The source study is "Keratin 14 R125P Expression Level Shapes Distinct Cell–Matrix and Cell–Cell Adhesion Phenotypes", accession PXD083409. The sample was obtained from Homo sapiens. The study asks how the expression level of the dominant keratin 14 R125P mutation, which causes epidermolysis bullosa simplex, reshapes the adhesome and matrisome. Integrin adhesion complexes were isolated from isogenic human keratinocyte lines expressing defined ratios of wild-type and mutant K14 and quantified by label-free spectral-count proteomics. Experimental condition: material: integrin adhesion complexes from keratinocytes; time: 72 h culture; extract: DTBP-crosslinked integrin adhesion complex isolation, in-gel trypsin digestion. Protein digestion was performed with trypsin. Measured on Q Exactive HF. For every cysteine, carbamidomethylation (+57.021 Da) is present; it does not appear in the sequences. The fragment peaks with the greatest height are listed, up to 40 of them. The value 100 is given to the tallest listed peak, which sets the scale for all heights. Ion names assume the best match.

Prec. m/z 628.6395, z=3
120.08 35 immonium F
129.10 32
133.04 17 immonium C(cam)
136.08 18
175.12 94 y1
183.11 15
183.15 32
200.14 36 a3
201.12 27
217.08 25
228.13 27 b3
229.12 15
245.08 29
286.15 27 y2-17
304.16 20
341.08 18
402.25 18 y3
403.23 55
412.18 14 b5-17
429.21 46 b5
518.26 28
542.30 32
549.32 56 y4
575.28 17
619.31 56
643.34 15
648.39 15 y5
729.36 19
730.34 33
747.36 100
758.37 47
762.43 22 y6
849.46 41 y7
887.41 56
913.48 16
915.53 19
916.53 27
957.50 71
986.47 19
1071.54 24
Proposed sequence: LGGSNFEGCISNVFVQR
Probability: 0.99
Competing matches: -
PTMs: only the fixed ones | Formula: C81H126N24O26S | Theoretical neutral mass: 1882.8996 Da | Precursor error: -1.5 ppm | Bond coverage: 8 of 16 | Species: Homo sapiens | Measured neutral mass: 1882.897 Da